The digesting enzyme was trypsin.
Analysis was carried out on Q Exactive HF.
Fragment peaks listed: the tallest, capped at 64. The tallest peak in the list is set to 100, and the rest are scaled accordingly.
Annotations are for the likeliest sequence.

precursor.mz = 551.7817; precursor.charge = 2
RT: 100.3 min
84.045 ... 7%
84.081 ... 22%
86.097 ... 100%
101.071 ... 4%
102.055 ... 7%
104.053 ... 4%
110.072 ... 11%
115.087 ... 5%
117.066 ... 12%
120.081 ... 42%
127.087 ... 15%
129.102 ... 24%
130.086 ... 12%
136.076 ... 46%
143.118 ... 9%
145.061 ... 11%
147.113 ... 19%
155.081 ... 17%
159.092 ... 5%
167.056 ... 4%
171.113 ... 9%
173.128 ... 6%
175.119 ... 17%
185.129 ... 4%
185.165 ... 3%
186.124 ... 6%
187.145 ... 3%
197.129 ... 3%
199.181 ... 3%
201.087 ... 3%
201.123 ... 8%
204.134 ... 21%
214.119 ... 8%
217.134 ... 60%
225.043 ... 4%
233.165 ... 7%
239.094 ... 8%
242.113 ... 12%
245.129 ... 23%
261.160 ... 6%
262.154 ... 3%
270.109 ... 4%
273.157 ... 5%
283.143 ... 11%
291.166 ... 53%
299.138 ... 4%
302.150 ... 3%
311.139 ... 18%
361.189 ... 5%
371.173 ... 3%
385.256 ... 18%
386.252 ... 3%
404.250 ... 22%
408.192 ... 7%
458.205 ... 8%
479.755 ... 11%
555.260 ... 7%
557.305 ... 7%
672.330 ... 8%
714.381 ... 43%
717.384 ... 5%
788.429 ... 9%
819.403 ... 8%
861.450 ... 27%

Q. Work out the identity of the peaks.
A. immonium K-NH3 at 84.081, immonium L/I at 86.097, a2 at 117.066, immonium F at 120.081, int. GP-CO at 127.087, y1-H2O at 129.102, y1-NH3 at 130.086, immonium Y at 136.076, b2 at 145.061, y1 at 147.113, int. GP at 155.081, int. IS-CO at 173.128, y2-H2O at 186.124, int. IS at 201.123, y2 at 204.134, a3 at 214.119, int. PF-CO at 217.134, int. FI-CO at 233.165, b3 at 242.113, int. PF at 245.129, int. FI at 261.160, y3-H2O at 273.157, int. FY-CO at 283.143, y3 at 291.166, int. GPF at 302.150, int. FY at 311.139, b4-H2O at 371.173, y4 at 404.250, int. PFY at 408.192, int. FYF at 458.205, y8(2+) at 479.755, int. PFYF at 555.260, y6 at 714.381, y7 at 861.450

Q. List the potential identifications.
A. SGPFYFISGK (confidence 99%)

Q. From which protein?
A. Phytocyanin domain-containing protein (GLYMA_13G275800, A0A368UHF1), residues 99 to 108 (shared; other genes: 2).

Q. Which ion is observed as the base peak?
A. That's immonium L/I at m/z 86.097, in other words the immonium ion of leucine or isoleucine.

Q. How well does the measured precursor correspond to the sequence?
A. We calculate m/z 551.7820, so the error is -0.6 ppm.